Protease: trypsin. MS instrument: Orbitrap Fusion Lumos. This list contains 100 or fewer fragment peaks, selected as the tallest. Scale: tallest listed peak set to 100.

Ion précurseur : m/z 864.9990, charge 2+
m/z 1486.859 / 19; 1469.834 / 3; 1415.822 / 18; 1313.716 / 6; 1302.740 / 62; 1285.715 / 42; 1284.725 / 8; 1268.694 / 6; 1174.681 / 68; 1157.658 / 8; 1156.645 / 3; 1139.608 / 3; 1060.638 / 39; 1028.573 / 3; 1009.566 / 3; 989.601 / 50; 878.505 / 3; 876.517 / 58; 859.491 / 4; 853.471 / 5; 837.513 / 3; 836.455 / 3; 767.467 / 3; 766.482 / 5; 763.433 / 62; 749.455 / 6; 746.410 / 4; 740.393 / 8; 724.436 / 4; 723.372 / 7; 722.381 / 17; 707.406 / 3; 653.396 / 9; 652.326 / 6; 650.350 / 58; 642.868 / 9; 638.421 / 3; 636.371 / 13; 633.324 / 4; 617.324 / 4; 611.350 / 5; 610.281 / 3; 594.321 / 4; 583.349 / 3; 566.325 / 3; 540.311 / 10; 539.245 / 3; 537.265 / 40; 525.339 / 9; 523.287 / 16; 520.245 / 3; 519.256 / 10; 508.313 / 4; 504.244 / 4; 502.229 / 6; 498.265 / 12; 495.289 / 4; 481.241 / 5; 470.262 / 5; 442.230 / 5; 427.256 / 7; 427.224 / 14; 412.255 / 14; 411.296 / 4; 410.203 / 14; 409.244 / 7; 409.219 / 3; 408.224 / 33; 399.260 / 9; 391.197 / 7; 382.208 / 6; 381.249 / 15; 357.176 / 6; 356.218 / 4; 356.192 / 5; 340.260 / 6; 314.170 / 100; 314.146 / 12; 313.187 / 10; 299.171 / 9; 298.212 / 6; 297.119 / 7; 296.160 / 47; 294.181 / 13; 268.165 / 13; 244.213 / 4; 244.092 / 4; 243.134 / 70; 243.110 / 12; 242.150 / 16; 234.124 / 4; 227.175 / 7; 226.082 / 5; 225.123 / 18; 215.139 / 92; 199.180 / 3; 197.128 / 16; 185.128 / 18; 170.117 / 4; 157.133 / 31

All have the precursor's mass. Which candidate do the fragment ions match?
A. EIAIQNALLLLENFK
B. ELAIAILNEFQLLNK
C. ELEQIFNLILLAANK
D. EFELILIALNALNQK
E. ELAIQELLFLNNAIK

Answer: A
Matching b and y ions: 17 for A, 6 for B, 2 for C, 1 for D and 8 for E.

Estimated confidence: 99%
Matched peaks: 157.133 internal-IA-CO, 185.128 internal-IA, 199.180 internal-LL-CO, 215.139 a2, 225.123 b2-H2O, 226.082 internal-EN-H2O, 227.175 internal-LL, 242.150 internal-IQ, 243.110 internal-QN, 243.134 b2, 244.092 internal-EN, 294.181 y2, 296.160 b3-H2O, 298.212 internal-IAI, 299.171 internal-NAL, 313.187 internal-AIQ, 314.146 internal-QNA, 314.170 b3, 340.260 internal-LLL, 356.192 internal-IQN, 356.218 internal-LLE, 357.176 internal-LEN, 391.197 y3-NH3, 399.260 a4, 408.224 y3, 409.244 b4-H2O, 411.296 internal-ALLL, 412.255 internal-NALL, 427.256 b4, 470.262 internal-LLEN, 504.244 internal-LENF, 519.256 y4-H2O, 520.245 y4-NH3, 537.265 y4, 633.324 y5-NH3, 642.868 y11-H2O^2+, 650.350 y5, 652.326 b6-NH3, 722.381 b7-H2O, 723.372 b7-NH3, 740.393 b7, 746.410 y6-NH3, 763.433 y6, 836.455 b8-NH3, 853.471 b8, 859.491 y7-NH3, 876.517 y7, 989.601 y8, 1060.638 y9, 1157.658 y10-NH3, 1174.681 y10, 1284.725 y11-H2O, 1285.715 y11-NH3, 1302.740 y11, 1415.822 y12, 1469.834 y13-NH3, 1486.859 y13